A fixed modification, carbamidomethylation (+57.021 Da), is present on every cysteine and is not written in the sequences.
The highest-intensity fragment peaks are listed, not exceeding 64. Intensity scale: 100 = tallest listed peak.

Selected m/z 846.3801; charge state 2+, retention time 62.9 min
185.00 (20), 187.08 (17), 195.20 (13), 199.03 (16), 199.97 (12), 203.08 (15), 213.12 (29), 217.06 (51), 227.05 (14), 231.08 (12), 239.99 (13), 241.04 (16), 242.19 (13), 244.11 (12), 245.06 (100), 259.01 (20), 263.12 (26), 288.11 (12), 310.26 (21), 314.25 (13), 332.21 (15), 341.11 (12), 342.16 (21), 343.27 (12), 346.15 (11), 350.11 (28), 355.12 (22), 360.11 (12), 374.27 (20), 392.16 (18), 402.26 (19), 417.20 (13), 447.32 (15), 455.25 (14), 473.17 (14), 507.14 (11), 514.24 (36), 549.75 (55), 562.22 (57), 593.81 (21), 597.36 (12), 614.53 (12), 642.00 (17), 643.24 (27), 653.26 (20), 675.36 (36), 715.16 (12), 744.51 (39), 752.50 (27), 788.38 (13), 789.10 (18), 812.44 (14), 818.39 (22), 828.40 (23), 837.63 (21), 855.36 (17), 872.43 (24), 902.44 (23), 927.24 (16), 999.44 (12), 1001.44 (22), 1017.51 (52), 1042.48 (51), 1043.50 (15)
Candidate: ETEEGEDNLLCNLR (99%)
Chemical formula: C67H110N20O29S
Cleavages seen: 9 of 13
Source protein: Integrator complex subunit 2 (Ints2, Q80UK8)
Location: 972-985
Fragment assignments: 203.08 -> a2, 213.12 -> b2-H2O, 231.08 -> b2, 288.11 -> y2, 332.21 -> a3, 342.16 -> b3-H2O, 360.11 -> b3, 402.26 -> y3, 562.22 -> y4, 675.36 -> y5, 788.38 -> y6, 837.63 -> parent-H2O²⁺, 902.44 -> y7, 999.44 -> b9-H2O or y8-H2O, 1017.51 -> y8

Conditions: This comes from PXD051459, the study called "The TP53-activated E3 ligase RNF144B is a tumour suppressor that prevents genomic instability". The sample was taken from Mus musculus. Conditions of this sample: material: oncogene-expressing (E1A, HRas G12V) mouse embryonic fibroblasts; genotype: control shRNA (Renilla); medium: DMEM with 10% FBS. Cleaved with trypsin. Fragmentation: HCD; instrument: Orbitrap Eclipse. Fragment masses are of low resolution, good to about 0.5 m/z.